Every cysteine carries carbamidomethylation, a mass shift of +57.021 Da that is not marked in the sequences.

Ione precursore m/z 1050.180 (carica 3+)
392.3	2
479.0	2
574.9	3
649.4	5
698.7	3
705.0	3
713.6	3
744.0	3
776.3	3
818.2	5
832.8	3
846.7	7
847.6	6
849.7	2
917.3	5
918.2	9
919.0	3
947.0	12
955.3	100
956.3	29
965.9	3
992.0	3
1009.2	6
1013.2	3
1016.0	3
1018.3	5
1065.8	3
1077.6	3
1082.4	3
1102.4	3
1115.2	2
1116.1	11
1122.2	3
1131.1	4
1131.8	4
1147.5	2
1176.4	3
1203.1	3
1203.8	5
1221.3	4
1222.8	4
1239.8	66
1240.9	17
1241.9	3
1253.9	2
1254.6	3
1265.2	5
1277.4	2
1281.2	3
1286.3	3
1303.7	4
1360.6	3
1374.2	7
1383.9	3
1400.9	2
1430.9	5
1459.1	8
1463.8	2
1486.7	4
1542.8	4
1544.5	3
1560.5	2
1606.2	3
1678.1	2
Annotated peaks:
955.3 y19^2+
947.0 y19-NH3^2+
1116.1 b21^2+
1374.2 b25^2+
1430.9 b26^2+
1542.8 y15
1281.2 b24^2+
1077.6 b9
Matches:
1. KSDLFQ[Deamidated]EDLYPPTAGPDAALTAEEWLGGR, 70%

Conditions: organism=Bos taurus. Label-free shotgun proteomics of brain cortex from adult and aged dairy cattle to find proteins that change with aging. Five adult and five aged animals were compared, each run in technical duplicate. Experimental condition: material: brain cortex; health: healthy; treatment: adult (7-12 years). Proteins were digested with trypsin. Fragmentation by CID; spectra measured on LTQ Orbitrap. Expect fragment mass errors of up to 0.5 m/z.